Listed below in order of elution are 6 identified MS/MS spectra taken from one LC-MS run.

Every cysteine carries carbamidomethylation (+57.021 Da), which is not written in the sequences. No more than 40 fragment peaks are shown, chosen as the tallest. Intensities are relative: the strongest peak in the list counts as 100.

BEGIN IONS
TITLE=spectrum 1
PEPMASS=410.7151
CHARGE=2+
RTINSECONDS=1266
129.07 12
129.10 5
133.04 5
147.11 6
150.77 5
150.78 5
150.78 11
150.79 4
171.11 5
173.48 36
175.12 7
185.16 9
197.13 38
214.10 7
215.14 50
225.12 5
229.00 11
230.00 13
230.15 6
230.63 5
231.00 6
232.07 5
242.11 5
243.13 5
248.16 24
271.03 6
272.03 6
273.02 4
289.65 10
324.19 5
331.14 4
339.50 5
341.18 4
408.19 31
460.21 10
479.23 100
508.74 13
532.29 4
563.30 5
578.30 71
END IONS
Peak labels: 147.11 (y1 +K), 248.16 (y2 +T), 408.19 (y3 +C), 479.23 (y4 +A), 578.30 (y5 +V), 289.65 (y5²⁺), 243.13 (b2 +EI), 129.10 (y1-H2O), 230.15 (y2-H2O), 225.12 (b2-H2O), 324.19 (b3-H2O), 215.14 (a2), 171.11 (int. VA), 232.07 (int. AC), 331.14 (int. VAC), 133.04 (immonium C(cam))
Top hit: EIVACTK 99%
Modified residues: only the fixed ones | Chemical formula: C34H61N9O12S | Order not shown by the fragments: E1-I2

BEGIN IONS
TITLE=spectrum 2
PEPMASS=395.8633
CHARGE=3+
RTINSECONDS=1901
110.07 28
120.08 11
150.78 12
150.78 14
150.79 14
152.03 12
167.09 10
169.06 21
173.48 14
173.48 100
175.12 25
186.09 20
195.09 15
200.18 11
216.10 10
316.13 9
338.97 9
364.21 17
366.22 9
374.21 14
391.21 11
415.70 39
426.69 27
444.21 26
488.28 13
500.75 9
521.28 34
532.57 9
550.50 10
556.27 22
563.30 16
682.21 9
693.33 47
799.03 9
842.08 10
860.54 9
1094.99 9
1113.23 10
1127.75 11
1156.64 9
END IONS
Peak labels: 175.12 (y1 +R), 374.21 (y3 +AQ), 521.28 (y4 +F), 693.33 (y6 +GD), 415.70 (y7²⁺ +H), 444.21 (y8²⁺ +G), 500.75 (y9²⁺ +L), 186.09 (b2 +GQ), 556.27 (y10-NH3²⁺), 169.06 (b2-NH3), 167.09 (int. GH-CO), 195.09 (int. GH), 110.07 (immonium H), 120.08 (immonium F)
Top hit: GQLGHGDFAQR 99%
Modified residues: none | Chemical formula: C50H76N18O16 | Order not shown by the fragments: G1-Q2, G6-D7, A9-Q10

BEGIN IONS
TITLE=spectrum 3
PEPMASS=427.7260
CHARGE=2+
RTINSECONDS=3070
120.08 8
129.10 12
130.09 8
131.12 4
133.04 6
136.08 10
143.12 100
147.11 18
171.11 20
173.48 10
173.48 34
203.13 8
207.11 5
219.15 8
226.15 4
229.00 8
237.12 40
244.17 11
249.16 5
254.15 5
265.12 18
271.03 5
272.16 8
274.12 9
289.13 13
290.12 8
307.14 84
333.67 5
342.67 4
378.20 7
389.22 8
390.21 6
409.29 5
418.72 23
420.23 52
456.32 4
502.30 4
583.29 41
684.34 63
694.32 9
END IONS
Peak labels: 147.11 (y1 +K), 307.14 (y2 +C), 420.23 (y3 +L), 583.29 (y4 +Y), 684.34 (y5 +T), 342.67 (y5²⁺), 171.11 (b2 +GL), 272.16 (b3 +T), 129.10 (y1-H2O), 130.09 (y1-NH3), 289.13 (y2-H2O), 290.12 (y2-NH3), 333.67 (y5-H2O²⁺), 390.21 (y6-H2O²⁺), 254.15 (b3-H2O), 143.12 (a2), 244.17 (a3), 418.72 (precursor-H2O²⁺), 237.12 (int. TY-CO), 265.12 (int. TY), 274.12 (int. LC), 378.20 (int. LTY), 133.04 (immonium C(cam)), 136.08 (immonium Y)
Top hit: GLTYLCK 99%
Modified residues: only the fixed ones | Chemical formula: C38H63N9O11S | Order not shown by the fragments: G1-L2

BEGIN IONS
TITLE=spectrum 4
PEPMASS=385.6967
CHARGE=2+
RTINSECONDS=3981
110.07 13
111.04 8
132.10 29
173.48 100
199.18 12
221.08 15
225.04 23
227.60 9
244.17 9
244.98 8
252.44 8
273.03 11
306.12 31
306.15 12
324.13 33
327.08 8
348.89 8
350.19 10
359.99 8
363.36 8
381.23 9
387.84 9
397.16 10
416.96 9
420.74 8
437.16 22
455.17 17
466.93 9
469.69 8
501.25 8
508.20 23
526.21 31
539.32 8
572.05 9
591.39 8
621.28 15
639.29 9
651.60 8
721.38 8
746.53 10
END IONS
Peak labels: 132.10 (y1 +L), 324.13 (b3 +EGH), 455.17 (b4 +M), 526.21 (b5 +A), 639.29 (b6 +L), 306.12 (b3-H2O), 437.16 (b4-H2O), 508.20 (b5-H2O), 621.28 (b6-H2O), 397.16 (int. GHMA), 110.07 (immonium H)
Top hit: EGHMALL 99%
Modified residues: none | Chemical formula: C33H55N9O10S | Order not shown by the fragments: E1-H3

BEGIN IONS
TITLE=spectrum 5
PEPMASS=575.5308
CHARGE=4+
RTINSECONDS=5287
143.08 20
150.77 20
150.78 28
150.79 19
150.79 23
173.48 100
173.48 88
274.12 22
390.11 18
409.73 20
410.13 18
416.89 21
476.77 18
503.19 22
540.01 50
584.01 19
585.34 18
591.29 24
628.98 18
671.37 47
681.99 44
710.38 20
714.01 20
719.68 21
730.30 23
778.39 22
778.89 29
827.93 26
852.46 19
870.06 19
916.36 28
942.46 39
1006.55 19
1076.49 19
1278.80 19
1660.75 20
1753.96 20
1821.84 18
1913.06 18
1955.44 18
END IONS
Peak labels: 671.37 (y6), 778.39 (y13²⁺), 827.93 (y14²⁺ +V), 942.46 (y16²⁺ +ND), 681.99 (y17³⁺ +C), 719.68 (y18³⁺ +L), 540.01 (y18⁴⁺), 143.08 (b2 +AA), 390.11 (int. CND), 503.19 (int. LCND), 778.89 (y13²⁺ isotope)
Top hit: AALCNDVEDVEKHFPGEIQK 90%
Modified residues: only the fixed ones | Chemical formula: C99H155N27O34S | Order not shown by the fragments: N5-D6, E8-F14, P15-K20

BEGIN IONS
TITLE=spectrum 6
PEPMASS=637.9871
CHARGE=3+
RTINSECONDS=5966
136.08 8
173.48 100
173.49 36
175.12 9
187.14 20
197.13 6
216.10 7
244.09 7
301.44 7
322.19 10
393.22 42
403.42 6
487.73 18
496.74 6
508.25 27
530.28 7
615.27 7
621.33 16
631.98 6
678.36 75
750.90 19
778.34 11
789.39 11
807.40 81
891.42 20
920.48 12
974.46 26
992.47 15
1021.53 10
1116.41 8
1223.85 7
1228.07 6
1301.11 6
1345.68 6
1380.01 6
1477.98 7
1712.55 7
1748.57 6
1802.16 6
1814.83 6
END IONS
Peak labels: 175.12 (y1 +R), 322.19 (y2 +F), 393.22 (y3 +A), 508.25 (y4 +D), 621.33 (y5 +L), 678.36 (y6 +G), 807.40 (y7 +E), 920.48 (y8 +I), 1021.53 (y9 +T), 244.09 (b2 +NE), 615.27 (b5 +NKE), 778.34 (b6 +Y), 891.42 (b7 +L), 992.47 (b8 +T), 496.74 (b8²⁺), 789.39 (y7-H2O), 974.46 (b8-H2O), 487.73 (b8-H2O²⁺), 216.10 (a2), 631.98 (precursor-H2O³⁺), 136.08 (immonium Y)
Top hit: NENKEYLTIEGLDAFR 99%
Modified residues: none | Chemical formula: C84H130N22O29 | Order not shown by the fragments: N1-E2, N3-E5

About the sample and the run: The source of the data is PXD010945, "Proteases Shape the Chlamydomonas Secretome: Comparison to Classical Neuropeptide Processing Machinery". organism=Chlamydomonas reinhardtii. Soluble secretome of mating Chlamydomonas reinhardtii gametes (plus and minus mixed) was analysed to find proteases and cleaved extracellular matrix proteins such as pherophorins. Proteins were fractionated by SDS-PAGE gel slices and identified by LC-MS/MS. Runs are replicate secretome preparations without a comparison between conditions. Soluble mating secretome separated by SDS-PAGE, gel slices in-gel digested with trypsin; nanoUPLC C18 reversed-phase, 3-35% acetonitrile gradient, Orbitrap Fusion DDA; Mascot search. Sample details: material: soluble secretome of mating gametes; extract: SDS-PAGE gel slice, tryptic digest. The protease here was trypsin. Acquired on Orbitrap Fusion with HCD.